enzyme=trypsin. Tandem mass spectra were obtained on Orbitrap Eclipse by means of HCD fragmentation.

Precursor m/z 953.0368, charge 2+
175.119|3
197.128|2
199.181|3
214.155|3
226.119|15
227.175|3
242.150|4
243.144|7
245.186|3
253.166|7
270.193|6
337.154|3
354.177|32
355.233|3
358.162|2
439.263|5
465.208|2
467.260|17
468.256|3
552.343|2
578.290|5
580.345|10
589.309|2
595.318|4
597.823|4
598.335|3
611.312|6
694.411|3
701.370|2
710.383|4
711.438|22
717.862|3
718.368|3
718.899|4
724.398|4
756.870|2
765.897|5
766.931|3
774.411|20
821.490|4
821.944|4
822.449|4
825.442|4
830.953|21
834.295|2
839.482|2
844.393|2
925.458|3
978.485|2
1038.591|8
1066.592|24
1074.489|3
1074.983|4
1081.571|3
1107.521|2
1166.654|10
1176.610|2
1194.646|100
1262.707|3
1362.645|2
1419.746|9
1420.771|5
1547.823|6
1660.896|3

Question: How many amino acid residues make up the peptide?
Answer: A total of 16 residues.

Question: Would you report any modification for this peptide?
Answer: The answer is no.

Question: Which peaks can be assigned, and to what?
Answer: 1194.646 = b10; 354.177 = internal-QPQ; 1066.592 = b9; 711.438 = y6; 830.953 = b14²⁺; 774.411 = b13²⁺; 467.260 = internal-QIQP; 226.119 = internal-QP; 1166.654 = a10; 580.345 = internal-PQQLL; 1419.746 = b12; 1038.591 = a9; 253.166 = b2-NH3; 1547.823 = b13; 270.193 = b2; 611.312 = b5; 765.897 = b13-NH3²⁺; 822.449 = b14-NH3²⁺; 825.442 = b7; 724.398 = b6; 242.150 = internal-QI; 710.383 = b12²⁺; 597.823 = b10²⁺; 821.944 = b14-H2O²⁺; 245.186 = y2; 468.256 = b8-H2O²⁺; 355.233 = internal-QLL; 1660.896 = b14; 694.411 = y6-NH3; 214.155 = internal-QI-CO; 227.175 = y2-H2O; 358.162 = internal-EDI; 701.370 = b12-H2O²⁺; 589.309 = b10-NH3²⁺

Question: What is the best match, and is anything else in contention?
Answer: LRPEDITQIQPQQLLL, probability 99%

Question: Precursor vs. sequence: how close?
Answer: With a calculated m/z of 953.0438, the error comes to -7.4 ppm.